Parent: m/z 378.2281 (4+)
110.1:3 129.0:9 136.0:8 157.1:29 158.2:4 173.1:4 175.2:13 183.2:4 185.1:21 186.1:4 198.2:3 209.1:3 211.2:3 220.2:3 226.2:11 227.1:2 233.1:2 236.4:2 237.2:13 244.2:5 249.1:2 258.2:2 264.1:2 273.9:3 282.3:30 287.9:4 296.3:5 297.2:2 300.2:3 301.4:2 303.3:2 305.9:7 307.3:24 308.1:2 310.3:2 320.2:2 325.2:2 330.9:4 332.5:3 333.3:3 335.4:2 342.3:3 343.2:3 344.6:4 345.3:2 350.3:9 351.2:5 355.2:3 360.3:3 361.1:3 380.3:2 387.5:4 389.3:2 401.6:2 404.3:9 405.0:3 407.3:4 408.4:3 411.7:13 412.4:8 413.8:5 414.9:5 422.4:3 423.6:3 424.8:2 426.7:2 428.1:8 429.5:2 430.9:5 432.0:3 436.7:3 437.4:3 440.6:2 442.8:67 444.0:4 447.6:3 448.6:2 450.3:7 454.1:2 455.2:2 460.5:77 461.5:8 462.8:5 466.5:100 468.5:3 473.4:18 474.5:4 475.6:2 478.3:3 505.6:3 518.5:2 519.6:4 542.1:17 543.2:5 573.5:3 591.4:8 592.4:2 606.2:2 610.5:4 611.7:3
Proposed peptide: LADKYPIVHIGKR - 99%
Chemical formula: C70H116N20O17
Monoisotopic mass: 1508.8827 Da
Error: +0.4 ppm
Matched intensity: 62%
Bonds covered: 11 of 12
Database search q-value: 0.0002
Protein match: Procollagen-lysine,2-oxoglutarate 5-dioxygenase 2 (PLOD2, A0AC11B744)
Species: Ovis aries
Peaks accounted for:
110.1,imm(H)
157.1,a2 or y1-H2O
175.2,y1
185.1,b2
237.2,y4++ or y6+++
282.3,b3-H2O
300.2,b3
303.3,y2
307.3,y8+++
360.3,y3
404.3,y10+++
411.7,y7++
442.8,y11+++
460.5,y8++
466.5,y12+++
473.4,y4
474.5,y4 isotope
542.1,y9++
591.4,b5
610.5,y5

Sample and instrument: Biological source: Ovis aries. Recorded for this sample: strain: Ile-de-France; material: granulosa cells from preovulatory follicles; fraction: gel band 1. Digestion protease: trypsin. The mass spectrometer used for acquisition was LTQ Orbitrap Velos. Fragment tolerance: 0.5 m/z.